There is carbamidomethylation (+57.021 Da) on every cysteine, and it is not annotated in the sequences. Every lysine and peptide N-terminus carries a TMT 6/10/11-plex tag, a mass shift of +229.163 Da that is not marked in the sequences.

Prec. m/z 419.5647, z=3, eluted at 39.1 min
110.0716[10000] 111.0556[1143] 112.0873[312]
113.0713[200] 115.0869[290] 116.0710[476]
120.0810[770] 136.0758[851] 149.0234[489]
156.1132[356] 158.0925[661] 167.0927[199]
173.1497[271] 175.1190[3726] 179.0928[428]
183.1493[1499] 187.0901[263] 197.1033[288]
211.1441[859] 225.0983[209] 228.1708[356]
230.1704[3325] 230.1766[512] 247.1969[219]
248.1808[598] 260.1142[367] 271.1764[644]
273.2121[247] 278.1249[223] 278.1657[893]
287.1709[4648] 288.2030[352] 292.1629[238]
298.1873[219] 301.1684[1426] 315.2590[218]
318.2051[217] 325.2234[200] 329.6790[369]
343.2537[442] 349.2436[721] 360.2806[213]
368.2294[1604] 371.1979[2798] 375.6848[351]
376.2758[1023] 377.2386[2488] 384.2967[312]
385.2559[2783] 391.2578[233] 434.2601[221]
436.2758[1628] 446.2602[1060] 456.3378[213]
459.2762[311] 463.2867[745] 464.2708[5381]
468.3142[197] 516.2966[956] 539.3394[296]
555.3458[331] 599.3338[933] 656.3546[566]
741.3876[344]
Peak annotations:
110.0716 imm H
112.0873 imm R-17
120.0810 imm F
158.0925 y1-17
175.1190 y1
183.1493 internal PL-28
197.1033 internal SH-28
211.1441 internal PL
225.0983 internal SH
230.1704 whole tag
260.1142 internal HGT[-18.0106]-18
271.1764 y2-17
278.1249 internal HGT[-18.0106]
288.2030 y2
292.1629 b3-18(2+)
301.1684 b3(2+)
329.6790 b4(2+)
349.2436 a1
368.2294 y3-17
371.1979 b5(2+)
377.2386 b1
385.2559 y3
436.2758 a2
446.2602 b2-18
464.2708 b2
516.2966 y4
599.3338 y5
656.3546 y6
741.3876 b5
Assignment: FSHGT[-18.0106]MPLR
Conf.: fairly confident
Elemental formula: C54[13C]4H90N15[15N]O13S | Precursor mass error: +1.9 ppm | Species: Homo sapiens | Neutral mass: 1255.672 Da | Residues whose order the peaks leave open: none

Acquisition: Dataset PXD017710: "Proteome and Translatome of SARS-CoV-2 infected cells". Taxon: Homo sapiens. Sample conditions: run type: fraction series; material: cells; fraction: 8. The digest was prepared with trypsin. The peptide ions were fragmented by HCD; the mass spectrometer was Q Exactive HF.